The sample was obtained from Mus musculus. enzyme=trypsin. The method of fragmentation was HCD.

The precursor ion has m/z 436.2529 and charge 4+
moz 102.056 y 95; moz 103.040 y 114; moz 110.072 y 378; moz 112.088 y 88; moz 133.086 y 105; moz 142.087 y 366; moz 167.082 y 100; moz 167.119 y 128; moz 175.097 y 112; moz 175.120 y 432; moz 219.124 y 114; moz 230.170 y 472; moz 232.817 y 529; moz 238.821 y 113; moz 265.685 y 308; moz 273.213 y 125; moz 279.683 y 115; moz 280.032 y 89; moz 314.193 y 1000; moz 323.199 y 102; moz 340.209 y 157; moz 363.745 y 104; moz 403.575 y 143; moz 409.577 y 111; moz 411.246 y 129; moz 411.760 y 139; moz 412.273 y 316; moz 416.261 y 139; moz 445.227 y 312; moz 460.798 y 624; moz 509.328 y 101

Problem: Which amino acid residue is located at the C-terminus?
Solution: Arginine, i.e. R.

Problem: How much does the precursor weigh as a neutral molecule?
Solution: Using (m/z − 1.00728) × 4, the mass is 1740.982 Da.

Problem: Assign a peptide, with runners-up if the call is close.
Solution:
1. (+229.16)-RTAS(+79.97)PPPPPK(+229.16)R 0.95

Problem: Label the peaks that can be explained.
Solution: 112.088 immonium R-NH3, 175.120 y1, 230.170 intact tag, 279.683 b3++, 314.193 b4-H3PO4++, 363.745 y4++, 411.246 b6-H3PO4++, 411.760 p-H3PO4++++, 412.273 y5++, 460.798 y6++, 509.328 y7++

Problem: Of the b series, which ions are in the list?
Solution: b3.